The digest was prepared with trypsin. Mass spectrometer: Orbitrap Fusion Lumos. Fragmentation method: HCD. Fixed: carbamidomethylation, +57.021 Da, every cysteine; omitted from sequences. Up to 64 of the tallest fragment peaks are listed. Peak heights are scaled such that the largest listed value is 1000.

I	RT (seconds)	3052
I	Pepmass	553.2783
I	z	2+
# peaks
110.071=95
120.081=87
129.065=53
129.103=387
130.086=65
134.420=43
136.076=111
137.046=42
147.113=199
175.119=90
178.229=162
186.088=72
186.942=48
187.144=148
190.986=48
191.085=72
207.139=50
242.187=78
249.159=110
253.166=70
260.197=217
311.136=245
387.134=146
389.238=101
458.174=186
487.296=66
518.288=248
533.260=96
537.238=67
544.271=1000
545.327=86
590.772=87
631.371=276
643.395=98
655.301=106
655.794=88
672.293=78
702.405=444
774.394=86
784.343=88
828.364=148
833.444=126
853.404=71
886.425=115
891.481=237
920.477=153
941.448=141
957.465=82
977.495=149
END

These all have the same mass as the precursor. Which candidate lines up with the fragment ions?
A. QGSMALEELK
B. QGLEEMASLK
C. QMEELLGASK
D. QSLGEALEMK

QGSMALEELK, candidate A.

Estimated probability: 0.90
Explained peaks:
y1-H2O 129.103
y1-NH3 130.086
y1 147.113
b2 186.088
y2-H2O 242.187
y2 260.197
b4-NH3 387.134
y3 389.238
b5-NH3 458.174
y4 518.288
prec-H2O(2+) 544.271
y5 631.371
y6 702.405
b8-H2O 828.364
y7 833.444
y8 920.477
b9-H2O 941.448
y9 977.495